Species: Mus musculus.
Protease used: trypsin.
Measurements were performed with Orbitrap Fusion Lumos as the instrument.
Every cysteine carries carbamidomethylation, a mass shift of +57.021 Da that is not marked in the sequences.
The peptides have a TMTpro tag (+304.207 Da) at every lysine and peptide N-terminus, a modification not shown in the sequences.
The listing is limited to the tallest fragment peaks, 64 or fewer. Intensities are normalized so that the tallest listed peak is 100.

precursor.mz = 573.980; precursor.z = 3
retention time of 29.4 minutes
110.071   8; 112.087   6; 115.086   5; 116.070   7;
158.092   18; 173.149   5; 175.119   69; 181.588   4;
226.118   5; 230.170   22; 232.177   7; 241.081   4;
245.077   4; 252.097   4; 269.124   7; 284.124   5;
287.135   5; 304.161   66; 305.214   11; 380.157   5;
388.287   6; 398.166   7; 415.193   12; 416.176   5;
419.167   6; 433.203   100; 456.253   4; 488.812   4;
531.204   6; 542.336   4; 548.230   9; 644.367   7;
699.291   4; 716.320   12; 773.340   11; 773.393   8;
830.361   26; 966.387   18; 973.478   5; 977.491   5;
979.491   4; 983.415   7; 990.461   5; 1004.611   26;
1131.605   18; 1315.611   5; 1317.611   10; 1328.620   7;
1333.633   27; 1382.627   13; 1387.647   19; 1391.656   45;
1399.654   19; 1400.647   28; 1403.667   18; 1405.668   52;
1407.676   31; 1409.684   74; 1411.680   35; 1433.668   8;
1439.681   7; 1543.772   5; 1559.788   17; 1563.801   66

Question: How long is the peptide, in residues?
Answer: Peptide length = 10 residues.

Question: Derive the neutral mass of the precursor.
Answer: The m/z less the proton mass (1.00728), all multiplied by 3, is 1718.918 Da.

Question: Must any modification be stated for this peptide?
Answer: Yes. To report: oxidation on H2.

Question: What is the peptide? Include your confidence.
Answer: KH[Oxidation]GGPADEER [90%]

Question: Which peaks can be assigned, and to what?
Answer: imm(H) 110.071; imm(R-NH3) 112.087; y1-NH3 158.092; y1 175.119; internal GPA 226.118; internal PAD 284.124; y2-NH3 287.135; y2 304.161; tag ion 305.214; y3-H2O 415.193; y3-NH3 416.176; y3 433.203; y4-NH3 531.204; b5-H2O 2+ 542.336; y4 548.230; b7 2+ 644.367; y6-NH3 699.291; y6 716.320; y7 773.340; y8 830.361; y9-NH3 966.387; y9 983.415; b4 1004.611

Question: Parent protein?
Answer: Superoxide dismutase [Cu-Zn] (Sod1, P08228), residues 71 to 80.

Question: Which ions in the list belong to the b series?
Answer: b4 and b7.

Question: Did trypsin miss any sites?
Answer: Yes; the enzyme missed 1, after K1.

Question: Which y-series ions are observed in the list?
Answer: y1, y2, y3, y4, y6, y7, y8 and y9.